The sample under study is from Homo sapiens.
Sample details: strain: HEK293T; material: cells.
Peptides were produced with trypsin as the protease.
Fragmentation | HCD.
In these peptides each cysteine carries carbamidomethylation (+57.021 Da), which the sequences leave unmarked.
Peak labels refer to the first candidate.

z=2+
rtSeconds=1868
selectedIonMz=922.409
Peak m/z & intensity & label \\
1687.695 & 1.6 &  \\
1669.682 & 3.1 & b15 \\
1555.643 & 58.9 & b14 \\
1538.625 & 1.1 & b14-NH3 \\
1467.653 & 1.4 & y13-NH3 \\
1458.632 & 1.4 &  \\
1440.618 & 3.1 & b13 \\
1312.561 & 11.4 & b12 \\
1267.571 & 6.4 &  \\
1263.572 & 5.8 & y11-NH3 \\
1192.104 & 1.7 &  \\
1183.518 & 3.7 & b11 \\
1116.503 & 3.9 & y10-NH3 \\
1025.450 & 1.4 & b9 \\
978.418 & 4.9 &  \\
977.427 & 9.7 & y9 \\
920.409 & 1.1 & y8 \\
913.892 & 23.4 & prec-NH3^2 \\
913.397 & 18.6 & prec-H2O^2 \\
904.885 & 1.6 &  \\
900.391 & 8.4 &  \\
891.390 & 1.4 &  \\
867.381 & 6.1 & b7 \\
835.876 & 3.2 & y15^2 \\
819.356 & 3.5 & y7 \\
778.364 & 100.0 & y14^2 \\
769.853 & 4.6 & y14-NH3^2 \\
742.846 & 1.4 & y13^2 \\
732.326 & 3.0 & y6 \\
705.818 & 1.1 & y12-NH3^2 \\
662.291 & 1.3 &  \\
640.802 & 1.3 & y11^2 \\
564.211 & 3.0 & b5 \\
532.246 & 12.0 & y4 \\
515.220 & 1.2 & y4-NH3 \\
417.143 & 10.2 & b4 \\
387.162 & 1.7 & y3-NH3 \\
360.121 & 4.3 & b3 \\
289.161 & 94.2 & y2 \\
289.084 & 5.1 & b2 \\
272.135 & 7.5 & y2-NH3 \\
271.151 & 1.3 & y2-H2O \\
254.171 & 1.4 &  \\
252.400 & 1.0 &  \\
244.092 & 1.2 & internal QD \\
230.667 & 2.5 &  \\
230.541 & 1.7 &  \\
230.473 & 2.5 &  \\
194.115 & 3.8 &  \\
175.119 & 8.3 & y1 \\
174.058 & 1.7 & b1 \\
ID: (+42.01)-MDAGFFRGTSAEQDNR [99%]
Mods: acetylation on the N-terminus
Chemical formula: C76H114N24O28S
Calculated mass: 1842.7955 Da
Matched intensity: 91%
Cleavages seen: 14 of 15
Organism: Homo sapiens
Observed mass: 1842.803 Da